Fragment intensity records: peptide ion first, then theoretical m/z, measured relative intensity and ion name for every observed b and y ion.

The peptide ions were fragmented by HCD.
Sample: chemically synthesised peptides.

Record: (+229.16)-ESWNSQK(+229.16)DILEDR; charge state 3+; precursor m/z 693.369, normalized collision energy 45
	mz=175.119 int=999 y1+
	mz=290.146 int=500 y2+
	mz=359.213 int=370 b1+
	mz=419.188 int=60 y3+
	mz=446.245 int=320 b2+
	mz=532.273 int=90 y4+
	mz=632.324 int=120 b3+
	mz=645.357 int=360 y5+
	mz=659.861 int=20 b7++
	mz=717.375 int=160 b8++
	mz=746.367 int=130 b4+
	mz=760.384 int=50 y6+
	mz=833.399 int=50 b5+
	mz=961.458 int=60 b6+

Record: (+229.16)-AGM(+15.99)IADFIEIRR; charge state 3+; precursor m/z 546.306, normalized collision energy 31
	mz=120.081 int=120 imm. F
	mz=175.119 int=230 y1+
	mz=222.656 int=200 y3++
	mz=287.177 int=20 y4++
	mz=301.207 int=20 b1+
	mz=331.220 int=10 y2+
	mz=343.719 int=50 y5++
	mz=358.229 int=20 b2+
	mz=417.253 int=999 y6++
	mz=444.304 int=40 y3+
	mz=474.767 int=30 y7++
	mz=505.264 int=120 b3+
	mz=510.285 int=20 y8++
	mz=566.827 int=30 y9++
	mz=573.347 int=90 y4+
	mz=618.348 int=70 b4+
	mz=668.856 int=10 y11++
	mz=686.431 int=40 y5+
	mz=689.385 int=20 b5+
	mz=731.900 int=70 b11++
	mz=804.412 int=150 b6+
	mz=833.499 int=20 y6+
	mz=948.526 int=10 y7+
	mz=951.481 int=30 b7+
	mz=1193.607 int=10 b9+

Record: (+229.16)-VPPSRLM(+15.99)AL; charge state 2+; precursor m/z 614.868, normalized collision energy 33
	mz=203.139 int=20 y2+
	mz=329.239 int=999 b1+
	mz=350.174 int=10 y3+
	mz=383.742 int=40 b5++
	mz=426.291 int=90 b2+
	mz=450.752 int=70 y8++
	mz=513.802 int=10 b7++
	mz=549.321 int=30 b8++
	mz=803.444 int=20 y7+
	mz=900.497 int=450 y8+

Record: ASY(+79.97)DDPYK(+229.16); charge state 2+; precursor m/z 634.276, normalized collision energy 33
	mz=159.076 int=90 b2+
	mz=376.213 int=20 y4++
	mz=376.276 int=380 y1+
	mz=402.106 int=90 b3+
	mz=517.133 int=170 b4+
	mz=539.339 int=160 y2+
	mz=632.160 int=170 b5+
	mz=636.392 int=999 y3+
	mz=751.419 int=100 y4+
	mz=866.446 int=60 y5+

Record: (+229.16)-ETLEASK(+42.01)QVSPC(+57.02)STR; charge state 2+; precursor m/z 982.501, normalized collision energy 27
	mz=175.119 int=290 y1+
	mz=276.167 int=80 y2+
	mz=359.213 int=809 b1+
	mz=363.199 int=100 y3+
	mz=460.260 int=500 b2+
	mz=523.229 int=60 y4+
	mz=573.345 int=569 b3+
	mz=620.282 int=959 y5+
	mz=629.348 int=50 b9++
	mz=672.864 int=30 b10++
	mz=702.387 int=999 b4+
	mz=707.314 int=959 y6+
	mz=773.424 int=519 b5+
	mz=806.383 int=300 y7+
	mz=860.456 int=270 b6+
	mz=934.441 int=350 y8+
	mz=1030.562 int=320 b7+
	mz=1104.547 int=160 y9+
	mz=1158.620 int=230 b8+
	mz=1191.579 int=290 y10+
	mz=1257.689 int=420 b9+
	mz=1262.616 int=380 y11+
	mz=1344.721 int=300 b10+
	mz=1391.658 int=160 y12+
	mz=1504.742 int=80 y13+
	mz=1605.790 int=130 y14+

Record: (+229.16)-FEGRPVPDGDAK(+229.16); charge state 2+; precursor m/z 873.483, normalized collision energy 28
	mz=376.276 int=100 y1+
	mz=377.239 int=40 b1+
	mz=447.313 int=999 y2+
	mz=506.281 int=80 b2+
	mz=562.340 int=20 y3+
	mz=563.303 int=10 b3+
	mz=564.306 int=150 b8++
	mz=592.335 int=10 y9++
	mz=619.361 int=759 y4+
	mz=620.846 int=380 y10++
	mz=650.330 int=230 b10++
	mz=685.367 int=20 y11++
	mz=685.849 int=20 b11++
	mz=719.404 int=190 b4+
	mz=831.441 int=130 y6+
	mz=915.525 int=70 b6+
	mz=1027.562 int=150 y8+
	mz=1127.605 int=490 b8+
	mz=1240.685 int=30 y10+
	mz=1299.653 int=360 b10+
	mz=1370.690 int=20 b11+

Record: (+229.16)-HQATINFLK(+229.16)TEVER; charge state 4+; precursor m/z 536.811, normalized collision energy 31
	mz=175.119 int=60 y1+
	mz=184.118 int=10 b1++
	mz=248.147 int=320 b2++
	mz=283.666 int=320 b3++
	mz=334.190 int=290 b4++
	mz=367.229 int=210 b1+
	mz=390.732 int=40 b5++
	mz=403.230 int=50 y3+
	mz=447.753 int=140 b6++
	mz=495.288 int=90 b2+
	mz=495.793 int=230 y6++
	mz=521.288 int=60 b7++
	mz=538.324 int=20 b10+++
	mz=552.335 int=300 y7++
	mz=566.325 int=110 b3+
	mz=577.830 int=20 b8++
	mz=625.869 int=340 y8++
	mz=633.320 int=80 y5+
	mz=657.375 int=10 b13+++
	mz=667.372 int=200 b4+
	mz=682.890 int=999 y9++
	mz=739.432 int=320 y10++
	mz=780.457 int=40 b5+
	mz=789.956 int=280 y11++
	mz=825.475 int=70 y12++
	mz=894.500 int=30 b6+

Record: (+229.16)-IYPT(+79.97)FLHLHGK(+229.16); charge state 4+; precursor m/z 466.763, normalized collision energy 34
	mz=274.171 int=30 y5+++
	mz=285.682 int=370 y3++
	mz=311.866 int=20 y6+++
	mz=342.224 int=90 y4++
	mz=343.254 int=619 b1+
	mz=360.889 int=30 y7+++
	mz=376.276 int=160 y1+
	mz=410.753 int=300 y5++
	mz=433.297 int=779 y2+
	mz=467.295 int=999 y6++
	mz=506.318 int=869 b2+
	mz=540.829 int=160 y7++
	mz=570.356 int=460 y3+
	mz=683.440 int=150 y4+
	mz=820.499 int=20 y5+

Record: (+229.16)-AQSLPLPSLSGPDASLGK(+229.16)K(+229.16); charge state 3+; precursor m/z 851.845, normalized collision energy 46
	mz=301.207 int=569 b1+
	mz=376.276 int=120 y1+
	mz=429.266 int=779 b2+
	mz=516.298 int=999 b3+
	mz=531.358 int=10 y6++
	mz=629.382 int=440 b4+
	mz=726.435 int=60 b5+
	mz=733.534 int=20 y2+
	mz=790.555 int=40 y3+
	mz=839.519 int=50 b6+
	mz=903.639 int=10 y4+